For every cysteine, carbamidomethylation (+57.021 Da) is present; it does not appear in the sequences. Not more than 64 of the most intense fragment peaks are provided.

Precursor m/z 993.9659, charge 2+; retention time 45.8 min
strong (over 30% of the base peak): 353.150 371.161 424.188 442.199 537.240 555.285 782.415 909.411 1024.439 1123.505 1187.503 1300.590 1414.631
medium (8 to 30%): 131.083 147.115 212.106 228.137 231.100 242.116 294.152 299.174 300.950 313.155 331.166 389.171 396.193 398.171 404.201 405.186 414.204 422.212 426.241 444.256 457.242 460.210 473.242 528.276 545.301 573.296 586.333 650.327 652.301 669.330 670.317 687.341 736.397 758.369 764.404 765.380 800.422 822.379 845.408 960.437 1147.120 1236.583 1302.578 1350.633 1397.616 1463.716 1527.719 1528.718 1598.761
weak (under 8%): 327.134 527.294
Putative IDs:
- ETGTALNLYDSGDIDQM[+15.9949]K - confident
Molecular formula: C82H131N21O34S | Calculated mass: 1985.8888 Da | Precursor mass error: +14.3 ppm | Backbone bonds with an ion: 14 of 17 | Protein match: Peptide ABC transporter substrate-binding protein (RAK27_15790, A0AAW9JWV7) | Position in protein: 266-283 | Protein's organism: Carnobacterium maltaromaticum | Measured neutral mass: 1985.917 Da | Residues the ladder does not order: E1-T2, G3-T4, G12-D13
Matched peaks:
* 147.12 = y1
* 228.14 = int LN
* 231.10 = b2
* 294.15 = y2
* 299.17 = int ALN
* 331.17 = int TGTA
* 371.16 = b4-18
* 389.17 = b4
* 404.20 = y3-18
* 405.19 = y3-17
* 422.21 = y3
* 442.20 = b5-18
* 460.21 = b5
* 473.24 = y4-64
* 537.24 = y4
* 545.30 = a6
* 555.29 = b6-18
* 573.30 = b6
* 650.33 = y5
* 669.33 = b7-18
* 670.32 = b7-17
* 687.34 = b7
* 782.42 = b8-18
* 800.42 = b8
* 822.38 = y7
* 845.41 = y8-64
* 909.41 = y8
* 960.44 = y9-64
* 1024.44 = y9
* 1123.51 = y10-64
* 1187.50 = y10
* 1236.58 = y11-64
* 1300.59 = y11
* 1350.63 = y12-64
* 1397.62 = y12-17
* 1414.63 = y12
* 1463.72 = y13-64
* 1527.72 = y13
* 1528.72 = y13 M+1
* 1598.76 = y14

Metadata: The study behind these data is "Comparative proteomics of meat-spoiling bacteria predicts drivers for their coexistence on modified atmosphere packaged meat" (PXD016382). Conditions of this sample: material: bacterial cells; medium: meat simulation medium; time: exponential growth phase. The peptides result from digestion with trypsin. Run on Q Exactive HF-X, fragmented with HCD.